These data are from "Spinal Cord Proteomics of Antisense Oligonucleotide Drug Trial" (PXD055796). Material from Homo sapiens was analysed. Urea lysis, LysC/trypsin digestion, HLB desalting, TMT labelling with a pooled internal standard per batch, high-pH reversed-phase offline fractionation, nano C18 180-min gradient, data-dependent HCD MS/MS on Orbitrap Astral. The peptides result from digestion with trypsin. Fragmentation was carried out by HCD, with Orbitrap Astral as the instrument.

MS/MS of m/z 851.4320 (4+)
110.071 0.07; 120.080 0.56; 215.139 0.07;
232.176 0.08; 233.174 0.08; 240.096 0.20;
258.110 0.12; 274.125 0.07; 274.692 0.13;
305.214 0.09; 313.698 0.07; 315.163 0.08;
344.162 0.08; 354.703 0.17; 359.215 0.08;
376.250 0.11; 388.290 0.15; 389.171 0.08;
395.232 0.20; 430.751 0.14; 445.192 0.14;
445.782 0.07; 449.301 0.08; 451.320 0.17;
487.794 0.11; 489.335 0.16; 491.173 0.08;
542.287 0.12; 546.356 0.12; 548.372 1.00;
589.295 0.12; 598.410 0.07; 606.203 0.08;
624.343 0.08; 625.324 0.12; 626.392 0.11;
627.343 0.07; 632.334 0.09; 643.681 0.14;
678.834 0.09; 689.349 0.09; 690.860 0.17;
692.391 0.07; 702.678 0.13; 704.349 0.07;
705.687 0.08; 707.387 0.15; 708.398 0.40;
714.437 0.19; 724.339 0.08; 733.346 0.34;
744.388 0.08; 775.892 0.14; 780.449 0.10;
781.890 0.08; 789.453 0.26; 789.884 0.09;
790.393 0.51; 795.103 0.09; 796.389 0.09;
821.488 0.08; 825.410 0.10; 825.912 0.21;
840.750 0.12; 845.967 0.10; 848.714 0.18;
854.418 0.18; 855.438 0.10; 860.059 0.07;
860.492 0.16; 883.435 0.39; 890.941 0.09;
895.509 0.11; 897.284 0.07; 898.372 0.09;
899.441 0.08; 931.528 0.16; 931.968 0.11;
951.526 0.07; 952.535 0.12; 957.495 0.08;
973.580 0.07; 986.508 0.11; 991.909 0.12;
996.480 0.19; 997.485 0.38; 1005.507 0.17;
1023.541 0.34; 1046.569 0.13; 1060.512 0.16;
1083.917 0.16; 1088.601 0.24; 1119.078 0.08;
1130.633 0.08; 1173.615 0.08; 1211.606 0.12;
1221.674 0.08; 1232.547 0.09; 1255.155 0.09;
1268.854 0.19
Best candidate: [+304.2071]-AIHYALN[+0.9840]C[+57.0215]C[+57.0215]GLAGGVEQFISDIC[+57.0215]PK[+304.2071] - very high
Chemical formula: C137[13C]14H238N34[15N]4O44S3; Precursor error: -2.3 ppm; Intensity explained: 39%; Bonds covered: 18 of 24; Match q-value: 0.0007; Stretches of unproven order: C8-G10, G13-V15, F18-I19, S20-D21
Matched peaks: {"y1 +K[+304.2071]": 451.320, "y2 +P": 548.372, "y2++": 274.692, "y3 +C[+57.0215]": 708.398, "y3++": 354.703, "y4 +I": 821.488, "y6 +SD": 1023.541, "b1 +[+304.2071]-A": 376.250, "b2 +I": 489.335, "b3 +H": 626.392, "b3++": 313.698, "b4 +Y": 789.453, "b4++": 395.232, "b5 +A": 860.492, "b5++": 430.751, "b6 +L": 973.580, "b7 +N[+0.9840]": 1088.601, "b10++ +C[+57.0215]C[+57.0215]G": 733.346, "b11++ +L": 789.884, "b12++ +A": 825.410, "b15++ +GGV": 931.968, "b16++ +E": 996.480, "b17++ +Q": 1060.512, "b10-H2O++": 724.339, "int(C[+57.0215]C[+57.0215]GL)": 491.173, "H immonium": 110.071, "F immonium": 120.080, "intact tag": 305.214}